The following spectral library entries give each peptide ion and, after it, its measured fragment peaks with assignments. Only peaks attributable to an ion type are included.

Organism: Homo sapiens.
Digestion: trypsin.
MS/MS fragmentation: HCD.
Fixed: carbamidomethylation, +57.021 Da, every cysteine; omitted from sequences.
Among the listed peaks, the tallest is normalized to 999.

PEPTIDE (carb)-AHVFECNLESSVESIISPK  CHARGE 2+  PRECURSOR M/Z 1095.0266
147.11, 130 [y1]
201.12, 124 [SI internal]
244.16, 414 [y2]
252.11, 999 [b2]
323.18, 143 [a3]
331.20, 460 [y3]
351.18, 647 [b3]
444.28, 119 [y4]
498.25, 208 [b4]
627.29, 254 [b5]
644.39, 172 [y6]
901.37, 131 [b7]
959.54, 74 [y9]
1038.01, 285 [y18++]
1046.57, 239 [y10]
1086.03, 126 [precursor-H2O++]
1086.51, 260 [precursor-NH3++]
1175.61, 277 [y11]
1288.69, 148 [y12]
1402.74, 150 [y13]
1691.83, 266 [y15]
1838.88, 471 [y16]
1937.95, 118 [y17]
1938.94, 156 [y17 isotope]
Confidence in the match: high

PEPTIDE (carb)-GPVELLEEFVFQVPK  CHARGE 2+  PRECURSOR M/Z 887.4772
120.08, 92 [imm. F]
129.10, 78 [y1-H2O]
147.11, 178 [y1]
169.13, 124 [PV-CO internal]
197.13, 86 [PV internal]
198.09, 295 [b2]
215.14, 55 [EL-CO internal]
226.15, 213 [y2-H2O]
229.12, 52 [VE internal]
243.13, 102 [EL internal]
244.17, 815 [y2]
247.14, 72 [FV internal]
269.16, 333 [a3]
276.13, 125 [FQ internal]
277.12, 54 [EF internal]
297.16, 529 [b3]
326.17, 287 [PVE internal]
343.23, 242 [y3]
372.18, 70 [LEE internal]
375.20, 120 [VFQ internal]
376.19, 51 [EFV internal]
398.20, 64 [a4]
406.16, 79 [EEF internal]
426.20, 999 [b4]
439.25, 93 [PVEL internal]
454.26, 84 [y4-NH3]
471.29, 115 [y4]
505.23, 79 [EEFV internal]
519.24, 67 [LEEF internal]
539.28, 489 [b5]
618.36, 173 [y5]
652.37, 248 [b6]
681.38, 67 [PVELLE internal]
717.43, 50 [y6]
781.41, 117 [b7]
864.50, 68 [y7]
910.46, 92 [b8]
993.54, 81 [y8]
1122.59, 108 [y9]
1156.59, 68 [b10]
1235.67, 70 [y10]
1236.68, 73 [y10 isotope]
1348.75, 55 [y11]
Confidence in the match: high

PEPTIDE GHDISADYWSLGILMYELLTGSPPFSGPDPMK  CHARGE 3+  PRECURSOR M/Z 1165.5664
136.08, 58 [imm. Y]
147.11, 27 [y1]
159.09, 180 [imm. W]
274.10, 43 [SAD internal]
293.11, 62 [YE internal]
295.11, 38 [MY internal]
310.11, 36 [b3]
375.21, 89 [y3]
406.20, 63 [YEL internal]
423.20, 44 [b4]
424.16, 44 [MYE internal]
536.76, 86 [y10++]
644.31, 172 [y6]
731.34, 91 [y7]
830.40, 48 [b15++]
859.36, 145 [b8]
975.47, 61 [y9]
1045.43, 66 [b9]
1072.52, 999 [y10]
1159.55, 358 [y11]
1216.58, 526 [y12]
1302.59, 74 [b12]
1317.61, 355 [y13]
1415.67, 143 [b13]
Confidence in the match: high

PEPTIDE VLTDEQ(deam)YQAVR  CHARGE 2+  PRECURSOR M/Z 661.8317
175.12, 131 [y1]
185.16, 392 [a2]
189.09, 33 [TD-CO internal]
199.07, 22 [TD-H2O internal]
213.16, 212 [b2]
215.14, 58 [LT internal]
217.08, 81 [TD internal]
227.06, 32 [DE-H2O internal]
245.08, 32 [DE internal]
274.19, 55 [y2]
314.21, 21 [b3]
345.22, 70 [y3]
473.28, 82 [y4]
603.29, 67 [y10-H2O++]
636.35, 217 [y5]
652.83, 68 [precursor-H2O++]
653.32, 76 [precursor-NH3++]
765.39, 218 [y6]
876.41, 46 [y7-H2O]
894.43, 260 [y7]
1009.46, 312 [y8]
1092.50, 46 [y9-H2O]
1110.50, 999 [y9]
1223.59, 100 [y10]
Confidence in the match: high

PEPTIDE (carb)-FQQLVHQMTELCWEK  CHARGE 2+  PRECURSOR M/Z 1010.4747
120.08, 189 [imm. F]
129.10, 256 [y1-H2O]
130.09, 247 [y1-NH3]
133.04, 211 [imm. C(cam)]
147.11, 423 [y1]
159.09, 740 [imm. W]
163.09, 177 [a1]
191.08, 292 [b1]
237.13, 134 [VH internal]
242.15, 178 [QL internal]
257.12, 496 [QQ internal]
258.14, 465 [y2-H2O]
266.12, 297 [HQ internal]
276.16, 394 [y2]
316.13, 114 [WE internal]
319.12, 160 [CW-CO internal]
319.14, 777 [b2]
347.12, 133 [CW internal]
370.21, 147 [QQL internal]
430.17, 299 [b3-NH3]
447.20, 999 [b3]
462.23, 611 [y3]
476.16, 153 [CWE internal]
543.26, 161 [b4-NH3]
560.28, 697 [b4]
622.26, 703 [y4]
659.35, 160 [b5]
681.30, 151 [y10++]
735.35, 305 [y5]
796.41, 216 [b6]
864.39, 178 [y6]
924.47, 269 [b7]
965.44, 342 [y7]
1055.51, 180 [b8]
1096.48, 469 [y8]
1207.51, 184 [y9-NH3]
1224.54, 307 [y9]
1285.60, 229 [b10]
1343.60, 111 [y10-H2O]
1361.60, 955 [y10]
1398.68, 185 [b11]
1460.67, 304 [y11]
1573.75, 173 [y12]
Confidence in the match: high

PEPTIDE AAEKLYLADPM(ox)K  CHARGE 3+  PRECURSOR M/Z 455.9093
102.06, 39 [imm. E]
115.09, 286 [a2]
129.10, 455 [y1-H2O]
130.09, 74 [y1-NH3]
136.08, 231 [imm. Y]
143.08, 149 [b2]
147.11, 88 [y1]
196.10, 39 [y3++]
240.13, 130 [EK-H2O internal]
245.10, 133 [PM(ox) internal]
249.16, 54 [LY-CO internal]
258.15, 70 [EK internal]
277.16, 42 [LY internal]
294.15, 67 [y2]
327.20, 279 [y3-CH4SO]
353.22, 51 [EKL-H2O internal]
371.23, 76 [EKL internal]
373.19, 56 [y3-H2O]
391.20, 999 [y3]
400.22, 57 [b4]
442.23, 59 [y4-CH4SO]
442.27, 51 [AEKL internal]
488.22, 37 [y4-H2O]
495.29, 73 [b5-H2O]
506.23, 176 [y4]
513.27, 174 [y5-CH4SO]
513.30, 143 [b5]
577.27, 356 [y5]
626.35, 63 [y6-CH4SO]
647.84, 37 [y11++]
676.37, 371 [b6]
690.35, 106 [y6]
853.41, 120 [y7]
902.50, 65 [y8-CH4SO]
966.50, 64 [y8]
Confidence in the match: high